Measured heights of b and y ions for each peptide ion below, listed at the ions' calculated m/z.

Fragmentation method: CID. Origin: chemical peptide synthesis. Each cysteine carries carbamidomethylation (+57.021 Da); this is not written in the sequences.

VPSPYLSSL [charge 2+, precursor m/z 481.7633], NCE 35
197.128	2 <b2>
219.134	35 <y2>
284.160	4 <b3>
306.166	50 <y3>
381.213	5 <b4>
419.250	26 <y4>
544.277	40 <b5>
582.313	1 <y5>
657.361	100 <b6>
679.366	7 <y6>
744.393	54 <b7>
831.425	75 <b8>

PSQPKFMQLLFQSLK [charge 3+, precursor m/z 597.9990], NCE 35
185.092	3 <b2>
260.197	4 <y2>
311.682	2 <y5++>
313.151	15 <b3>
343.187	2 <b6++>
347.229	5 <y3>
368.224	3 <y6++>
408.707	6 <b7++>
410.203	5 <b4>
424.766	5 <y7++>
472.737	13 <b8++>
475.287	12 <y4>
488.795	7 <y8++>
529.279	20 <b9++>
538.298	8 <b5>
554.315	16 <y9++>
585.821	30 <b10++>
622.356	68 <y5>
627.849	3 <y10++>
659.355	8 <b11++>
685.367	5 <b6>
691.897	7 <y11++>
723.384	8 <b12++>
735.440	53 <y6>
740.423	100 <y12++>
766.900	8 <b13++>
804.453	15 <y13++>
816.407	11 <b7>
823.442	7 <b14++>
848.524	87 <y7>
944.466	9 <b8>
976.583	7 <y8>
1057.550	5 <b9>
1107.623	2 <y9>
1170.634	1 <b10>
1254.692	3 <y10>

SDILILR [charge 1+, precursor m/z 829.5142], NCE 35
316.150	5 <b3>
401.287	3 <y3>
429.234	7 <b4>
514.371	2 <y4>
542.318	4 <b5>
627.455	100 <y5>

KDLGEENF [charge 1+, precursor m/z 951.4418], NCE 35
280.129	1 <y2>
357.213	9 <b3>
409.172	5 <y3>
414.235	6 <b4>
538.214	2 <y4>
543.277	57 <b5>
595.236	9 <y5>
672.320	100 <b6>
708.320	44 <y6>
786.363	80 <b7>
823.347	20 <y7>

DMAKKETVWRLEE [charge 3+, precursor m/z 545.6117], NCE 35
247.075	14 <b2>
277.103	1 <y2>
318.112	3 <b3>
352.176	2 <b6++>
366.687	4 <y5++>
390.187	2 <y3>
402.700	2 <b7++>
416.222	8 <y6++>
446.207	3 <b4>
452.234	8 <b8++>
466.745	3 <y7++>
531.267	7 <y8++>
574.302	4 <b5>
595.314	10 <y9++>
623.324	10 <b10++>
659.362	28 <y10++>
679.866	10 <b11++>
694.880	73 <y11++>
703.344	7 <b6>
732.367	100 <y5>
744.387	69 <b12++>
760.401	4 <y12++>
804.392	2 <b7>
831.436	13 <y6>
903.460	3 <b8>
932.484	6 <y7>
1061.526	4 <y8>
1189.621	2 <y9>

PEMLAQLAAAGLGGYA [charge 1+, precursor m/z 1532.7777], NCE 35
471.227	2 <b4>
542.264	4 <b5>
608.304	4 <y7>
670.323	25 <b6>
679.341	3 <y8>
750.378	3 <y9>
783.407	17 <b7>
854.444	26 <b8>
863.462	4 <y10>
925.481	36 <b9>
991.521	4 <y11>
996.518	52 <b10>
1053.540	34 <b11>
1062.558	3 <y12>
1166.624	60 <b12>
1223.645	26 <b13>
1280.667	22 <b14>
1443.730	100 <b15>

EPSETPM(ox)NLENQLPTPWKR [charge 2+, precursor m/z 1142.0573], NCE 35
544.225	2 <b5>
586.346	10 <y4>
687.394	4 <y5>
748.404	2 <y12++>
784.446	43 <y6>
870.448	20 <y14++>
897.531	12 <y7>
920.972	25 <y15++>
985.494	10 <y16++>
1025.589	6 <y8>
1029.010	24 <y17++>
1055.001	4 <b18++>
1077.536	100 <y18++>
1268.675	10 <y10>
1381.759	6 <y11>
1386.584	2 <b12>
1495.802	4 <y12>
1499.668	6 <b13>
1739.890	10 <y14>

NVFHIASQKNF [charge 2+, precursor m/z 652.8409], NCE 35
214.119	4 <b2>
280.129	24 <y2>
306.169	8 <b5++>
361.187	16 <b3>
408.224	16 <y3>
449.233	4 <b8++>
472.751	12 <y8++>
498.246	28 <b4>
513.280	12 <b9++>
536.283	12 <y4>
546.285	32 <y9++>
570.301	100 <b10++>
595.819	4 <y10++>
611.330	60 <b5>
623.315	48 <y5>
682.367	40 <b6>
694.352	40 <y6>
769.399	12 <b7>
807.436	28 <y7>
897.458	36 <b8>
944.495	24 <y8>
1025.553	40 <b9>
1091.563	20 <y9>

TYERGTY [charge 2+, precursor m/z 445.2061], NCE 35
182.081	16 <y1>
265.118	31 <b2>
283.129	2 <y2>
340.150	2 <y3>
354.669	4 <b6++>
394.161	2 <b3>
394.682	7 <y6++>
496.251	7 <y4>
550.262	3 <b4>
607.283	9 <b5>
625.294	100 <y5>
708.331	27 <b6>
788.357	5 <y6>

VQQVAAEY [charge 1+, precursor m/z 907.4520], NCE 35
311.124	2 <y2>
356.193	6 <b3>
382.161	1 <y3>
455.261	9 <b4>
526.298	13 <b5>
552.266	6 <y5>
597.336	29 <b6>
680.325	9 <y6>
726.378	100 <b7>

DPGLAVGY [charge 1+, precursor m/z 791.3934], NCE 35
270.108	2 <b3>
338.171	1 <y3>
383.193	8 <b4>
409.208	3 <y4>
454.230	34 <b5>
522.292	1 <y5>
553.298	100 <b6>
579.314	3 <y6>
610.320	72 <b7>
676.366	3 <y7>

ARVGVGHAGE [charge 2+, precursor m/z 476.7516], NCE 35
148.060	5 <y1>
205.082	7 <y2>
228.146	5 <b2>
276.119	11 <y3>
327.214	3 <b3>
339.196	93 <b7++>
374.714	100 <b8++>
384.235	4 <b4>
403.225	69 <b9++>
413.178	10 <y4>
441.233	2 <y9++>
470.199	22 <y5>
483.304	8 <b5>
540.325	15 <b6>
569.268	2 <y6>
626.289	4 <y7>
677.384	45 <b7>
725.358	9 <y8>
748.421	3 <b8>

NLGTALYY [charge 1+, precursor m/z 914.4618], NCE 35
345.145	9 <y2>
386.203	3 <b4>
457.241	14 <b5>
458.229	3 <y3>
529.266	6 <y4>
570.325	57 <b6>
630.313	3 <y5>
687.335	17 <y6>
733.388	100 <b7>
800.419	6 <y7>

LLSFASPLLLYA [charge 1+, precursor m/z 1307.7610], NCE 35
619.345	4 <b6>
689.423	19 <y6>
716.398	3 <b7>
776.455	8 <y7>
829.482	13 <b8>
847.492	2 <y8>
942.566	32 <b9>
994.561	2 <y9>
1055.650	75 <b10>
1081.593	5 <y10>
1194.677	1 <y11>
1218.713	100 <b11>